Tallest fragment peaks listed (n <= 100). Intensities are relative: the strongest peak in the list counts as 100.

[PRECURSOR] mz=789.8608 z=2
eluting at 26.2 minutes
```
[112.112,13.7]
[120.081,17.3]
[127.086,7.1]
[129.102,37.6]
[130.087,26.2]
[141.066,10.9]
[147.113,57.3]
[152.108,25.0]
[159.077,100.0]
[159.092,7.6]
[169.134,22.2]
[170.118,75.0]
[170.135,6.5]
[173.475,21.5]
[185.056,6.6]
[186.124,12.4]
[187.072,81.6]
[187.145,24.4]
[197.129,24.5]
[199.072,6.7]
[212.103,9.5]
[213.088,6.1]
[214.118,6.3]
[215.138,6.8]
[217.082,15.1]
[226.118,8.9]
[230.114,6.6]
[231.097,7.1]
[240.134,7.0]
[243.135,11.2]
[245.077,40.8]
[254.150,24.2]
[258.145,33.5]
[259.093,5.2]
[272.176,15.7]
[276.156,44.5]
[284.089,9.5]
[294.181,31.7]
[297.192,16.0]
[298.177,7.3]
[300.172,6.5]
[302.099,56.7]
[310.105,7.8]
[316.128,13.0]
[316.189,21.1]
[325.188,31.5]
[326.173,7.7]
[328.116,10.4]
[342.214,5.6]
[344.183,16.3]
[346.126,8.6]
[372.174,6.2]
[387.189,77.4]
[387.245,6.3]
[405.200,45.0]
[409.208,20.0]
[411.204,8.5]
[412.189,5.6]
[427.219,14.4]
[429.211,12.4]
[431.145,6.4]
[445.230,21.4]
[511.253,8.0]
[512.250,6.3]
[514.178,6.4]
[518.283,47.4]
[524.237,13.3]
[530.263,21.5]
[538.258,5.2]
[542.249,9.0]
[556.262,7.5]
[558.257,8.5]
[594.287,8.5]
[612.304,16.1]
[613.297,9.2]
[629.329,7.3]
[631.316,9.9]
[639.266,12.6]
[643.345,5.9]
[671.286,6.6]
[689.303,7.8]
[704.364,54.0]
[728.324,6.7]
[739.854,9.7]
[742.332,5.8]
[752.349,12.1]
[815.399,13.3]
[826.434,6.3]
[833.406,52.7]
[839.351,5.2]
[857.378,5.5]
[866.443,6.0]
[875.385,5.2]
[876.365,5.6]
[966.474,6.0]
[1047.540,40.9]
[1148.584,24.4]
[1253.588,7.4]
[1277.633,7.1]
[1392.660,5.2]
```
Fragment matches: 147.113 is y1 | 276.156 is y2 | 405.200 is y3 | 518.283 is y4 | 704.364 is y5 | 833.406 is y6 | 1047.540 is y7 | 1148.584 is y8 | 1277.633 is y9 | 1392.660 is y10 | 187.072 is b2 | 302.099 is b3 | 431.145 is b4 | 129.102 is y1-H2O | 130.087 is y1-NH3 | 258.145 is y2-H2O | 387.189 is y3-H2O | 815.399 is y6-H2O | 284.089 is b3-H2O | 514.178 is b5-H2O | 159.077 is a2 | 213.088 is int ET-H2O | 215.138 is int IE-CO | 217.082 is int DE-CO | 231.097 is int ET | 243.135 is int IE | 245.077 is int DE | 259.093 is int EE | 272.176 is int WI-CO | 298.177 is int TK[+86.0368]-H2O | 300.172 is int WI | 316.128 is int EW | 316.189 is int TK[+86.0368] | 326.173 is int K[+86.0368]E-H2O | 328.116 is int DET-H2O | 344.183 is int K[+86.0368]E | 346.126 is int DET | 427.219 is int ETK[+86.0368]-H2O | 445.230 is int ETK[+86.0368] | 512.250 is int K[+86.0368]EW-H2O | 530.263 is int K[+86.0368]EW | 558.257 is int EWIE | 643.345 is int K[+86.0368]EWI | 159.092 is W immonium
Candidates:
  DADETK[+86.0368]EWIEEK [90%]
Chemical formula: C68H103N15O28 | Calculated mass: 1577.7097 Da | Intensity explained: 62% | Cleavages seen: 10 of 11 | Protein's organism: Mus musculus | Order taken from the database: D1-A2

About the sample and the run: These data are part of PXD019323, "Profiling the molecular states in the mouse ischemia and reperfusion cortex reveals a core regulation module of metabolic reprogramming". Species sampled: Mus musculus. Cleaved with trypsin. Instrument: Q Exactive Plus; fragmentation: HCD.